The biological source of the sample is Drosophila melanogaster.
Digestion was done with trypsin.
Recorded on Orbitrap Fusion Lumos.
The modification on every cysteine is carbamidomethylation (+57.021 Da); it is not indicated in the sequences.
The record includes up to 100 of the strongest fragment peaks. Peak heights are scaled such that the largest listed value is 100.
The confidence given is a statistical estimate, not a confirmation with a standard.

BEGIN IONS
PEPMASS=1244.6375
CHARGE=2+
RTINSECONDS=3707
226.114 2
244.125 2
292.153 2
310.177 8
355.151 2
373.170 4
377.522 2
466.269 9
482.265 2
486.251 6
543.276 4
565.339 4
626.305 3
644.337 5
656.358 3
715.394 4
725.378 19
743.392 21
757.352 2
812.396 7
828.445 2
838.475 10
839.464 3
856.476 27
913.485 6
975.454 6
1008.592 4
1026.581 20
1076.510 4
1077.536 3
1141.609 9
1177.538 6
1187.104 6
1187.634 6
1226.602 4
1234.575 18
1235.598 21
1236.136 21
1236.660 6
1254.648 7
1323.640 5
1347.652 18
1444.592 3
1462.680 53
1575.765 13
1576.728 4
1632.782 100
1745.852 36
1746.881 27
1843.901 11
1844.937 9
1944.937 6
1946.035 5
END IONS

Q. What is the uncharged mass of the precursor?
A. That works out to 2487.260 Da: (m/z − 1.00728) × 2.

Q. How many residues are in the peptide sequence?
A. It has 23 residues.

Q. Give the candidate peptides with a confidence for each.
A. DKELGTVIGIDLGTTYSCVGVYK
P(correct): 0.99

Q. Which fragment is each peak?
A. 226.11 is b2-H2O, 244.13 is b2, 310.18 is y2, 373.17 is b3, 466.27 is y4, 486.25 is b4, 543.28 is b5, 565.34 is y5, 626.31 is b6-H2O, 644.34 is b6, 656.36 is b13++, 715.39 is a7, 725.38 is y6, 743.39 is b7, 812.40 is y7, 838.48 is b8-H2O, 839.46 is b8-NH3, 856.48 is b8, 913.49 is b9, 975.45 is y8, 1026.58 is b10, 1076.51 is y9, 1141.61 is b11, 1177.54 is y10, 1187.10 is y22++, 1234.58 is y11, 1236.14 is precursor-NH3++, 1236.66 is b12-H2O, 1347.65 is y12, 1462.68 is y13, 1575.77 is y14, 1632.78 is y15, 1745.85 is y16, 1746.88 is b17-NH3, 1844.94 is y17